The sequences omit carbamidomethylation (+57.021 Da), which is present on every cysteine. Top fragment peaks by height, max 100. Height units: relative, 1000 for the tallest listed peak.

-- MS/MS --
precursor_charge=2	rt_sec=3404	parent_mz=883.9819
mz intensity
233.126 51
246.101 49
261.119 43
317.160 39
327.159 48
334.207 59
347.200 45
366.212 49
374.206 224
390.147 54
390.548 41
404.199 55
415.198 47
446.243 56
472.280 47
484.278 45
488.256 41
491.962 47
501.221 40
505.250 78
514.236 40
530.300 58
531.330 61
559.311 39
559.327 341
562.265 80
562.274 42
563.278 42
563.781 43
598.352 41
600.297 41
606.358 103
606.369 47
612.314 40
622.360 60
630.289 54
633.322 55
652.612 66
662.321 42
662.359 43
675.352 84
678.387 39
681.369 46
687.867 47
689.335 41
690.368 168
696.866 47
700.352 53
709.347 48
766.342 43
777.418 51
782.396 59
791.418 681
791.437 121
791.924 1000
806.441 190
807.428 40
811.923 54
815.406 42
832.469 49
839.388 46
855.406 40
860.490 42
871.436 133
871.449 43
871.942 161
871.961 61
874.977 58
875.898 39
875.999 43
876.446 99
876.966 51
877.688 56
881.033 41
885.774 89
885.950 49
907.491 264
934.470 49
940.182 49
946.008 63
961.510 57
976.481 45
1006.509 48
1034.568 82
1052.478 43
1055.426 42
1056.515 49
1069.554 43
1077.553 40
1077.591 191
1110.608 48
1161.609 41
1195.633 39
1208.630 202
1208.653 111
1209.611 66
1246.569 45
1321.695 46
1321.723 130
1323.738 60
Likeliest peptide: GKPYIMGLTAEFLAQK
Confidence: highly likely
Modified residues: none | Molecular formula: C82H131N19O22S | Precursor error: +3.2 ppm | Cleavages seen: 7 of 15 | From protein: 3-ketoacyl-CoA thiolase (NEF87_001581, A0ABY6HP46) | Location: 236-251 | Precursor neutral mass: 1765.949 Da | Order taken from the database: G1-K2, P3-Y4, G7-L8, A10-E11, F12-K16
Peak annotations: 374.206 internal PYI, 446.243 b4, 505.250 internal PYIM, 530.300 y10-H2O++, 531.330 a5, 559.327 b5, 562.274 internal PYIMG, 606.358 y5, 675.352 internal PYIMGL, 690.368 b6, 791.418 y14++, 791.924 y14++ iso1, 806.441 y7, 874.977 precursor-H2O++, 907.491 y8, 961.510 b9, 1077.591 y10, 1161.609 b11, 1208.630 y11, 1321.723 y12

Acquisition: Origin (species): Candidatus Lokiarchaeum ossiferum. Experimental condition: material: formaldehyde-crosslinked cell lysate; treatment: IgG beads (control); extract: immunoprecipitation, on-bead digest. The proteins underwent trypsin digestion. The instrument in this experiment was timsTOF HT.